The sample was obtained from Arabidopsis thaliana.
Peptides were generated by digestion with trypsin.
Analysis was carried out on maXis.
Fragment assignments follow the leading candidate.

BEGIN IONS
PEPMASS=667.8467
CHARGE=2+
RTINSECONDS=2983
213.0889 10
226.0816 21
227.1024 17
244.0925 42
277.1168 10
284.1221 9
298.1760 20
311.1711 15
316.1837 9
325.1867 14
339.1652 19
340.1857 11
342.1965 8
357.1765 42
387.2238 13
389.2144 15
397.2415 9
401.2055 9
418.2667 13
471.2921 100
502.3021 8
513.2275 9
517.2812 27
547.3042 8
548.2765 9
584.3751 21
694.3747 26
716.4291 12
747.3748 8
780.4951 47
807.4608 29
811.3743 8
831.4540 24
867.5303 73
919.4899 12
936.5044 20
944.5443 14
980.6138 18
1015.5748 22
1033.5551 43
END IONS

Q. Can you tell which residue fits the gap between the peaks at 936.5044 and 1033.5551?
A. Here the gap is 97.0507, a match for proline (P) with its residue mass of 97.0528.

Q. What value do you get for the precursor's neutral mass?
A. By the relation M = (m/z − 1.00728) × 2, M is 1333.679 Da.

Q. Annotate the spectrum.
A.
  418.2667 y(4)
  547.3042 y(5)
  694.3747 y(6)
  807.4608 y(7)
  936.5044 y(8)
  1033.5551 y(9)
  517.2812 y(9)++
  213.0889 b(2)-H2O
  284.1221 b(3)-H2O
  340.1857 internal-PEI
  401.2055 internal-ESAI

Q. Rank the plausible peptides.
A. ETAPEIFESAIK
Match probability: 99%

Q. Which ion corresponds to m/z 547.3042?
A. Peak at m/z 547.3042, assigned y(5): the last 5 residues (ESAIK), charge 1+.